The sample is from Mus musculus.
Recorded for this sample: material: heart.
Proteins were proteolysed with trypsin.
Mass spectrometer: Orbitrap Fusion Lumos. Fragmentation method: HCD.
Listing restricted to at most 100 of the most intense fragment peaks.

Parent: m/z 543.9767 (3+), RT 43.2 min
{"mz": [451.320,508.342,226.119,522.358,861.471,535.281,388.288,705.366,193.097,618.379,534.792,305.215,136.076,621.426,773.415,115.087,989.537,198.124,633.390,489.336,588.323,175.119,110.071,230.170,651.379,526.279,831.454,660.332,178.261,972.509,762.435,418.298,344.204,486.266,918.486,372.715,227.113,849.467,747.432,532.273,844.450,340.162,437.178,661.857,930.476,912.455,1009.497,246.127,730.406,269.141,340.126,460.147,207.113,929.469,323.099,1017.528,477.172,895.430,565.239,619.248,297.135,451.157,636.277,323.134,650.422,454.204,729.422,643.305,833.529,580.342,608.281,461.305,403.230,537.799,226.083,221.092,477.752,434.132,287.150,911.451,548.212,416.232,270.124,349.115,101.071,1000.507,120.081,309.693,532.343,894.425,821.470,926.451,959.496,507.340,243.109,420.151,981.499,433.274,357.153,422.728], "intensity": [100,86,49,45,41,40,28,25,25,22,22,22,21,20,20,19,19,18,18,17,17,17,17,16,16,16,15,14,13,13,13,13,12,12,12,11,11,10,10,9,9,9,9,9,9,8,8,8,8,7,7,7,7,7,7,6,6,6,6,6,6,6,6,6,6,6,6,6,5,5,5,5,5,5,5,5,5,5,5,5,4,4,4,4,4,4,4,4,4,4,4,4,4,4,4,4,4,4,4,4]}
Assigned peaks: 451.320 (y1 +K(tmtpro)), 508.342 (y2 +G), 621.426 (y3 +L), 418.298 (b1 +(tmtpro)-L), 489.336 (b2 +A), 618.379 (b3 +E), 762.435 (b5 +SG), 849.467 (b6 +S), 1009.497 (b7 +C(cam)), 831.454 (b6-H2O), 821.470 (a6), 981.499 (a7), 305.215 (cleaved tag)
Ranked matches: {"(tmtpro)-LAESGSC(cam)LGK(tmtpro)": "99%"}
PTMs: a TMTpro tag on the N-terminus, carbamidomethylation on C7 and a TMTpro tag on K10; Elemental formula: C57[13C]14H122N14[15N]4O22S; Mass error: +1.8 ppm; Intensity explained: 26%; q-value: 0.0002; Protein match: FAD synthase (Flad1, Q8R123); Position in protein: 274-283; Taxon: Mus musculus; Order not fixed by the main ion series: S4-G5